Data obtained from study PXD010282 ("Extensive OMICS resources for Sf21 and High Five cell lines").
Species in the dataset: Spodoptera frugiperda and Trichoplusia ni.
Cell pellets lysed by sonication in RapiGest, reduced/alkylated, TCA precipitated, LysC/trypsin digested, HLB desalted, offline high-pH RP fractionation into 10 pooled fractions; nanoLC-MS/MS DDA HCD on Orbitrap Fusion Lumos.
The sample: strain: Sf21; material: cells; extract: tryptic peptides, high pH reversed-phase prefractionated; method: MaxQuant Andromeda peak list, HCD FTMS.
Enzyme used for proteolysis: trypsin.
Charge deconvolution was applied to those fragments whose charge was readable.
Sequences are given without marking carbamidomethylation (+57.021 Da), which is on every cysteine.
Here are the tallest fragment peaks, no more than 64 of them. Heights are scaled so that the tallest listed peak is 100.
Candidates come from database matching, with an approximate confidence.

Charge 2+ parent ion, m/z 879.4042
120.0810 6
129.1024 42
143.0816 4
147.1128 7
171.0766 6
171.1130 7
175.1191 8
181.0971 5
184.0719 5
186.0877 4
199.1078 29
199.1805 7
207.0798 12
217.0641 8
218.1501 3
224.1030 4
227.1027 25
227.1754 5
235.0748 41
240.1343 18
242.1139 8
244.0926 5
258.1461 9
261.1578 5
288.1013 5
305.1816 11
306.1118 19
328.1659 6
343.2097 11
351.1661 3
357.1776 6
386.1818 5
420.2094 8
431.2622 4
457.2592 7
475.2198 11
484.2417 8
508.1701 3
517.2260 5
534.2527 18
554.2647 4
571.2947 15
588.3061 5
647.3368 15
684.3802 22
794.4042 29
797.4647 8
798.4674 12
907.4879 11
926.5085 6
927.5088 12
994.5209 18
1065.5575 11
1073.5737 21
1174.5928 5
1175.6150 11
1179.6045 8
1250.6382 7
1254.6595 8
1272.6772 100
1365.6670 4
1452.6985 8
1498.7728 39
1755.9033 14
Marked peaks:
147.1128,y1
218.1501,y2
305.1816,y3
420.2094,y4
534.2527,y5
647.3368,y6
794.4042,y7
907.4879,y8
994.5209,y9
1065.5575,y10
1179.6045,y11
1250.6382,y12
1365.6670,y13
1452.6985,y14
235.0748,b2
306.1118,b3
508.1701,b5
129.1024,y1-H2O
517.2260,y5-NH3
171.0766,b2-CH4SO
217.0641,b2-H2O
242.1139,b3-CH4SO
288.1013,b3-H2O
207.0798,a2
120.0810,imm(F)
Rank 1: M(ox)SASDANASIFLNDSAK - 99%
Formula: C72H116N20O29S; Mass error: +0.0 ppm; Explained intensity: 39%; Bond coverage: 15 of 16; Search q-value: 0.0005; Neutral mass: 1756.794 Da; Residues whose order the peaks leave open: M1-S2